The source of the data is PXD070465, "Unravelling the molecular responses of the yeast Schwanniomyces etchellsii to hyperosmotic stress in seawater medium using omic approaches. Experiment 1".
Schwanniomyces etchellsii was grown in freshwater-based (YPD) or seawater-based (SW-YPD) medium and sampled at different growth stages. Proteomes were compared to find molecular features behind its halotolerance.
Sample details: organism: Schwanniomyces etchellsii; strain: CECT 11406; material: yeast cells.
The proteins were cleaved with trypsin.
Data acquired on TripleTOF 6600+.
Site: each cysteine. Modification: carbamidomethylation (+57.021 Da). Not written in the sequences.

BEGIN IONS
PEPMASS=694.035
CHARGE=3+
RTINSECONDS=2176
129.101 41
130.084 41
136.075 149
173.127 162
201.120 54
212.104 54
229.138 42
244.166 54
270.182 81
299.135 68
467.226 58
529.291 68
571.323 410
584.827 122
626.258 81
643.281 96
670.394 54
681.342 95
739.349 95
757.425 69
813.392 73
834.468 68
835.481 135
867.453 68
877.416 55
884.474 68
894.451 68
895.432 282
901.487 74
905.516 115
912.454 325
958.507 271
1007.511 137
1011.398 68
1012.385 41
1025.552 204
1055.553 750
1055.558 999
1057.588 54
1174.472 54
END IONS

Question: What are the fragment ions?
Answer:
ion	m/z
y2	244.17
y5	571.32
y6	670.39
y7	757.43
y9	901.49
y10	958.51
y11	1055.55
y12²⁺	584.83
b6	643.28
b8	813.39
b9	912.45
b10	1025.55
y1-H2O	129.10
y1-NH3	130.08
b6-NH3	626.26
b7-NH3	739.35
b9-H2O	894.45
b9-NH3	895.43
b10-H2O	1007.51
int PGG	212.10
int LGV	270.18
int PGGS	299.14

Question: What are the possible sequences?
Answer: GGWDNLLGVIPGGSSVPVMPK
Conf.: almost certain, 99%